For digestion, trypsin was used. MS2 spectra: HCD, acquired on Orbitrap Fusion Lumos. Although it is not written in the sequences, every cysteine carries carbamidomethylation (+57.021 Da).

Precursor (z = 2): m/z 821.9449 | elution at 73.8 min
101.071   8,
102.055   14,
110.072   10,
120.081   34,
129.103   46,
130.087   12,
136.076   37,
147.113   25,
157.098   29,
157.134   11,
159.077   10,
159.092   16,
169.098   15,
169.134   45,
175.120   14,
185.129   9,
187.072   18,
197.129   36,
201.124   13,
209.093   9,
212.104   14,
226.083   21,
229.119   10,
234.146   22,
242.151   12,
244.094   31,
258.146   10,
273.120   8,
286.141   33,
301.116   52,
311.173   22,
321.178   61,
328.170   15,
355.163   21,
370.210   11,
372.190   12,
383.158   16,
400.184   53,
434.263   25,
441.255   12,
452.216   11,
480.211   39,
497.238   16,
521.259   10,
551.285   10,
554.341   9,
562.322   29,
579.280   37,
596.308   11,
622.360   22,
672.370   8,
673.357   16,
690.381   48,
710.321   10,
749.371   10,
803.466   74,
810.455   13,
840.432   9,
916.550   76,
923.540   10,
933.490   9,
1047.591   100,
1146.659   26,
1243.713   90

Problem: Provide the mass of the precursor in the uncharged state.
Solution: A neutral mass of 1641.875 Da follows from (m/z − 1.00728) × 2.

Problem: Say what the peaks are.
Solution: 147.113: y1 +K, 234.146: y2 +S, 321.178: y3 +S, 434.263: y4 +I, 562.322: y5 +Q, 690.381: y6 +Q, 803.466: y7 +L, 916.550: y8 +L, 1047.591: y9 +M, 1146.659: y10 +V, 1243.713: y11 +P, 622.360: y11(2+), 157.098: b2 +VG, 286.141: b3 +E, 400.184: b4 +N, 497.238: b5 +P, 596.308: b6 +V, 840.432: b8 +ML, 130.087: y1-NH3, 672.370: y6-H2O, 673.357: y6-NH3, 383.158: b4-NH3, 480.211: b5-NH3, 579.280: b6-NH3, 710.321: b7-NH3, 129.103: a2, 258.146: a3, 372.190: a4, 159.077: internal GE-CO, 169.134: internal PV-CO, 187.072: internal GE, 197.129: internal PV, 201.124: internal IS, 212.104: internal NP, 226.083: internal EN-H2O, 242.151: internal LQ, 244.094: internal EN, 301.116: internal GEN, 311.173: internal NPV, 328.170: internal PVM, 370.210: internal LQQ, 441.255: internal PVML, 554.341: internal PVMLL, 101.071: imm. Q, 102.055: imm. E

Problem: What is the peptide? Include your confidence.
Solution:
- VGENPVMLLQQISSK 99%

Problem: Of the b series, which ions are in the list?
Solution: b2, b3, b4, b5, b6 and b8.

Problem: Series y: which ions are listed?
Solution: y1, y2, y3, y4, y5, y6, y7, y8, y9, y10 and y11.

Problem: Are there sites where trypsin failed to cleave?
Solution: No missed sites.